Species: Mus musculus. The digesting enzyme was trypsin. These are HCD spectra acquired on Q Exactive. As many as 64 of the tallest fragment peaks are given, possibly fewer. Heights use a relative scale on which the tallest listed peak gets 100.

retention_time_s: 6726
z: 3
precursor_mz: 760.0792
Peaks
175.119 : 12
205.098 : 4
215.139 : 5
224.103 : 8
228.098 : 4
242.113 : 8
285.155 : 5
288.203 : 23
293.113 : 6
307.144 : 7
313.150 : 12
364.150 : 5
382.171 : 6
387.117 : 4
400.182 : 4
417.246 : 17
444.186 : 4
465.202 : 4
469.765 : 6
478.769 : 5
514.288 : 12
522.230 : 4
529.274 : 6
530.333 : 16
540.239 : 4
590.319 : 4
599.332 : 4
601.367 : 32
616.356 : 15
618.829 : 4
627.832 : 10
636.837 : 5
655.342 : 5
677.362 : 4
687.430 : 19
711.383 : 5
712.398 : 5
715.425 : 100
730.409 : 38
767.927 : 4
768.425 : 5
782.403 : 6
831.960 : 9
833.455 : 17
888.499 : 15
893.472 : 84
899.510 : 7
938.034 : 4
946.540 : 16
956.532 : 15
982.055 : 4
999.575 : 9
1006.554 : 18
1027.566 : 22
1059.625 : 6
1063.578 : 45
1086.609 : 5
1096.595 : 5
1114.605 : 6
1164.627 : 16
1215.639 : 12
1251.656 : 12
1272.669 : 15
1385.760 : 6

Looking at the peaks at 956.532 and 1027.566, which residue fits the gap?
The distance between the peaks is 71.034, which fits the residue mass of alanine (A), 71.037.

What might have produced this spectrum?
GLFRAAVPSGASTGIYEALELR
Est. probability: 99%
Could also be: none

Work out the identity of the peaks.
y1 at 175.119; internal-PSG-H2O at 224.103; internal-PSG at 242.113; y2 at 288.203; internal-YE at 293.113; internal-PSGA at 313.150; internal-YEA at 364.150; internal-PSGAS at 400.182; y3 at 417.246; b10-H2O^2+ at 469.765; b10^2+ at 478.769; b11^2+ at 514.288; y4 at 530.333; b6-NH3 at 599.332; y5 at 601.367; b6 at 616.356; b14-H2O^2+ at 627.832; b14^2+ at 636.837; a7 at 687.430; y6-H2O at 712.398; b7 at 715.425; y6 at 730.409; y15^2+ at 782.403; y7 at 893.472; b9 at 899.510; b10 at 956.532; a11 at 999.575; y8 at 1006.554; b11 at 1027.566; y9 at 1063.578; a12 at 1086.609; b12-H2O at 1096.595; b12 at 1114.605; y10 at 1164.627; b13 at 1215.639; y11 at 1251.656; b14 at 1272.669; b15 at 1385.760

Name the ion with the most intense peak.
The identity of the m/z 715.425 peak is b7: the first 7 residues (GLFRAAV), charge 1+.